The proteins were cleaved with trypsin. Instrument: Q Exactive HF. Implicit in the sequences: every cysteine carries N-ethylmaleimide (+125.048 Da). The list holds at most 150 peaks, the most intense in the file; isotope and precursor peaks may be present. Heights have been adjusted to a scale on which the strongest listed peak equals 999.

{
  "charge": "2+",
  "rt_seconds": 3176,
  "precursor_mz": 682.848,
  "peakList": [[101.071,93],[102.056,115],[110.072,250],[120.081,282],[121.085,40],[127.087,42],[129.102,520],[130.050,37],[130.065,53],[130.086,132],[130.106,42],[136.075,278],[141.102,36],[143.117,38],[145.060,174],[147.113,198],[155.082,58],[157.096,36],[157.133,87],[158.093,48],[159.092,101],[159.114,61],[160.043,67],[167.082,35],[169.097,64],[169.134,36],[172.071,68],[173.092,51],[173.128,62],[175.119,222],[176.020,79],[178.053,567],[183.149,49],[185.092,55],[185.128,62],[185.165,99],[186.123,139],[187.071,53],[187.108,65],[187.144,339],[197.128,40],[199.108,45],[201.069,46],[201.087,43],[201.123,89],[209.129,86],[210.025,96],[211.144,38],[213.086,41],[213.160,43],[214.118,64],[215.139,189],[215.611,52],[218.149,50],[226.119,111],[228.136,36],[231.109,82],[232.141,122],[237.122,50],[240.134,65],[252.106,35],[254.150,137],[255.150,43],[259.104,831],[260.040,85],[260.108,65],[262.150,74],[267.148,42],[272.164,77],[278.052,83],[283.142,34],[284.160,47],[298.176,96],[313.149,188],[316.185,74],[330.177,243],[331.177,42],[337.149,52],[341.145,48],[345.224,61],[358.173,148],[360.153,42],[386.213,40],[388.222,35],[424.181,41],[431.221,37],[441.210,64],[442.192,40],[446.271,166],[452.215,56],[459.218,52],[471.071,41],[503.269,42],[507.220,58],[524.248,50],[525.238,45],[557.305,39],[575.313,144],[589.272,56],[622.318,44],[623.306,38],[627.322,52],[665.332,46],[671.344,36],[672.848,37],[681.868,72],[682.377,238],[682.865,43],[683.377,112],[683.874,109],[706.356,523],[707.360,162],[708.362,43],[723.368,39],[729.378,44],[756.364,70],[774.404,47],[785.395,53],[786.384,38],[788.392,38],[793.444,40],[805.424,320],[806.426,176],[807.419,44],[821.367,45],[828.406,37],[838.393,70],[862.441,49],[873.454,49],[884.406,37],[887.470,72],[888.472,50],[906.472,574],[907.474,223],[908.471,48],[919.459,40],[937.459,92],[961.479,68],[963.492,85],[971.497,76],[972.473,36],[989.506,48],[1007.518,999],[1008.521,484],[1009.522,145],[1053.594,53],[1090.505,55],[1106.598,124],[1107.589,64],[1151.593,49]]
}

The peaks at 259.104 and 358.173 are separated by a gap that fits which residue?
A gap of 99.069 fits valine (V), residue mass 99.068.

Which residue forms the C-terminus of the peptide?
Arginine, i.e. R.

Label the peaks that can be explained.
175.119: y1
232.141: y2
345.224: y3
446.271: y4
575.313: y5
706.356: y6
805.424: y7
906.472: y8
1007.518: y9
1106.598: y10
145.060: b2
259.104: b3
358.173: b4
459.218: b5
158.093: y1-NH3
557.305: y5-H2O
788.392: y7-NH3
989.506: y9-H2O
341.145: b4-NH3
441.210: b5-H2O
442.192: b5-NH3
231.109: a3
330.177: a4
431.221: a5
102.056: imm. E
260.108: b3 iso1
331.177: a4 iso1
707.360: y6 iso1
708.362: y6 iso2
806.426: y7 iso1
907.474: y8 iso1
908.471: y8 iso2
1008.521: y9 iso1
1009.522: y9 iso2

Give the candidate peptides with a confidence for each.
SGNVTTVMETIGR, probability 99%
Probably co-isolated: TLTIVDTGIGM(+15.99)TK/2 at m/z 683.37, with y1 147.113, b2 215.139, b3 316.185, y4 452.215, y7 723.368, y8 838.393, y9 937.459, y11 1151.593